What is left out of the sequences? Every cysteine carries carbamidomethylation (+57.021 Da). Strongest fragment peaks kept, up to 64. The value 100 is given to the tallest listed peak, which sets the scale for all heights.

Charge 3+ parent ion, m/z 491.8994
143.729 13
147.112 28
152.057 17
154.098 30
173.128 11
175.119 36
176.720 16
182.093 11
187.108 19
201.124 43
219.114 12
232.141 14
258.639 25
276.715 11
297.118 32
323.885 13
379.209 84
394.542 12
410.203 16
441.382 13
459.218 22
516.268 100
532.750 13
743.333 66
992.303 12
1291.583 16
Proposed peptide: QAD[Dehydrated]IFADSQHFGR
Probability: 85%
Other contenders: something unlisted (confidence 15%)
Modified residues: dehydration on D3
Mass error: -2.2 ppm
Intensity explained: 63%
Cleavages seen: 8 of 12
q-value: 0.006
Protein match: Probable methylcrotonoyl-CoA carboxylase beta chain, mitochondrial (mccc-2, P34385)
Location: 226-238
Species: Caenorhabditis elegans
Measured neutral mass: 1472.676 Da
Order not fixed by the main ion series: Q1-D3, A6-D7, S8-Q9
Explained peaks: 175.119 y1, 182.093 b2-H2O, 219.114 internal-FA, 232.141 y2, 258.639 y4²⁺, 297.118 b3, 379.209 y3, 410.203 b4, 459.218 y8²⁺, 516.268 y4, 532.750 y9²⁺, 743.333 b7

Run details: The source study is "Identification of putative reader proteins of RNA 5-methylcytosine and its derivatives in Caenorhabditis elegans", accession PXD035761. Sample source (organism): Caenorhabditis elegans. Proteins were proteolysed with trypsin. The instrument was Q Exactive. Processing: isotope clusters collapsed and converted to charge 1; other peaks left as measured.